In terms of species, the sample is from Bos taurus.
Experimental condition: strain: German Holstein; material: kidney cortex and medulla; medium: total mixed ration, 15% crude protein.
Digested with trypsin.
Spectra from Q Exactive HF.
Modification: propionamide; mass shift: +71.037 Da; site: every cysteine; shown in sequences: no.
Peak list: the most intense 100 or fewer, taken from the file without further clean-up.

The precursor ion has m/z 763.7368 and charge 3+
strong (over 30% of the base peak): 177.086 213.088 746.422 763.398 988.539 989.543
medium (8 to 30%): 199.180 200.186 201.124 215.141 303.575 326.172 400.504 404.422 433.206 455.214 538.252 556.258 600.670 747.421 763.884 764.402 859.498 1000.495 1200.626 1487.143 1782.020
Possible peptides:
  RFLTIDIEPDIETLLSQGASA (highly likely)
Mods: none
Calculated monoisotopic mass: 2288.1900 Da
Precursor mass error: -0.6 ppm
Backbone bonds with an ion: 6 of 20
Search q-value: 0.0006
Order not fixed by the main ion series: R1-D6, P9-D10, I11-S16, Q17-A19, S20-A21
Fragment annotation:
m/z 177.086: y(2) +SA
m/z 433.206: y(5) +QGA
m/z 746.422: b(6)
m/z 859.498: b(7) +I
m/z 988.539: b(8) +E
m/z 1200.626: b(10) +PD
m/z 201.124: internal LS
m/z 213.088: internal PD
m/z 215.141: internal LT
m/z 326.172: internal PDI
m/z 455.214: internal DIEP
m/z 556.258: internal PDIET
m/z 747.421: b(6) 13C
m/z 989.543: b(8) 13C